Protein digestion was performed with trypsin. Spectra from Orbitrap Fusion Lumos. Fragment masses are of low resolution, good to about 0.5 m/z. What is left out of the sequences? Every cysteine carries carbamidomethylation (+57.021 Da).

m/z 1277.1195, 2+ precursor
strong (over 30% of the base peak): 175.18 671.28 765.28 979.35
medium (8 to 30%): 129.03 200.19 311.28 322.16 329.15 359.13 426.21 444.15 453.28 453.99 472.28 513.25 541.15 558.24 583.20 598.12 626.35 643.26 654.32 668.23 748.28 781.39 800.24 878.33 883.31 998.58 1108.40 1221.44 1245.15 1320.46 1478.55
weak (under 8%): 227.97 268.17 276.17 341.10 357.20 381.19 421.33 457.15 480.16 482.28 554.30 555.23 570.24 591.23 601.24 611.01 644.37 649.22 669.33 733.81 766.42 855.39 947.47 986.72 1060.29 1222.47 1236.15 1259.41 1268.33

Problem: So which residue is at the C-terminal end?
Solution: That is arginine (R).

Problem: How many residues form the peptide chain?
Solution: Number of residues: 22.

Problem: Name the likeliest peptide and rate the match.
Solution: AKEDNIEM[+15.9949]QGTVLETLPNTMFR, probability 0.99

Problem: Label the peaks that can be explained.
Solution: y1 = 175.18 | b2 = 200.19 | b3-H2O = 311.28 | y2 = 322.16 | b3 = 329.15 | b4-H2O = 426.21 | b4 = 444.15 | y3 = 453.28 | b5-NH3 = 541.15 | y4 = 554.30 | b5 = 558.24 | a6 = 643.26 | b6-NH3 = 654.32 | y5 = 668.23 | b6 = 671.28 | y6-NH3 = 748.28 | y6 = 765.28 | y6 M+1 = 766.42 | b7 = 800.24 | y7 = 878.33 | b8 = 947.47 | y8 = 979.35 | y17^2+ = 998.58 | y9 = 1108.40 | y10 = 1221.44 | y10 M+1 = 1222.47 | y11 = 1320.46 | y13 = 1478.55